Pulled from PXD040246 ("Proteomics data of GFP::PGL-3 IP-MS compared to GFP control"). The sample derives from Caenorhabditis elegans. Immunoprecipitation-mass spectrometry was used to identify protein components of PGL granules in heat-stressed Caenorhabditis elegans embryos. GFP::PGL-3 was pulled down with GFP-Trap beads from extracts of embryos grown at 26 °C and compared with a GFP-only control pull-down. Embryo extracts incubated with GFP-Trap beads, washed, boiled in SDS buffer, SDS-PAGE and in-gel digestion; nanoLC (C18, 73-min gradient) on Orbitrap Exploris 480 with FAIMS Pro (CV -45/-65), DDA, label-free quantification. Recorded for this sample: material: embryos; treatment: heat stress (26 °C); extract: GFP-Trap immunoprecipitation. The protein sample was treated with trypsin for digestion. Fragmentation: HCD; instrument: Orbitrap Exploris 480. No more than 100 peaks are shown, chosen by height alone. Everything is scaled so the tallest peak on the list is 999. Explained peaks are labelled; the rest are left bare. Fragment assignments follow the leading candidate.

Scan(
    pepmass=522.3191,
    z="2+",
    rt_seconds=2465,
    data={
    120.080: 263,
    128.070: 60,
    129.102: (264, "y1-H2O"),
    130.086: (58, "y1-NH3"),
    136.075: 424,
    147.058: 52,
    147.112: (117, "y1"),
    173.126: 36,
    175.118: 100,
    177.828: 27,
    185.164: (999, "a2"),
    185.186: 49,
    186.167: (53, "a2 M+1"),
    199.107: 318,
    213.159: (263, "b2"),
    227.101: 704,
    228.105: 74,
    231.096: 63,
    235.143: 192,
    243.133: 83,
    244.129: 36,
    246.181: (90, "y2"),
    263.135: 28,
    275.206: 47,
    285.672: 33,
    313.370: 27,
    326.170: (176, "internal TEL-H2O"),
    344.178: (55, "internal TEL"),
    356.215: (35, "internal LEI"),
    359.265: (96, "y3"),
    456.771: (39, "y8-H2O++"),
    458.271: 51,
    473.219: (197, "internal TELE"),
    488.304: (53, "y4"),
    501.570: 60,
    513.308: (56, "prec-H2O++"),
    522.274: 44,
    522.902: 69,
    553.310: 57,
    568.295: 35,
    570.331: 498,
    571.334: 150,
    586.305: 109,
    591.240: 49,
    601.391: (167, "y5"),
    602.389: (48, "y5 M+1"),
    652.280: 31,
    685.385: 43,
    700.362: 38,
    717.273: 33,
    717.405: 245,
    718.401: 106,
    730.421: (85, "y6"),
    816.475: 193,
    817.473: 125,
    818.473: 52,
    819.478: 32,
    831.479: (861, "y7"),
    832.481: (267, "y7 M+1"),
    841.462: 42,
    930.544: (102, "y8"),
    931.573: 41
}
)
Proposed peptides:
#1 LVTELEIVK | 0.99
Modifications: none | Molecular formula: C48H86N10O15 | Precursor error: -3.6 ppm | Intensity explained: 46% | Protein: Trafficking protein particle complex subunit 6B (trpp-6, Q9XU81) | Residues: 85-93 | Taxon: Caenorhabditis elegans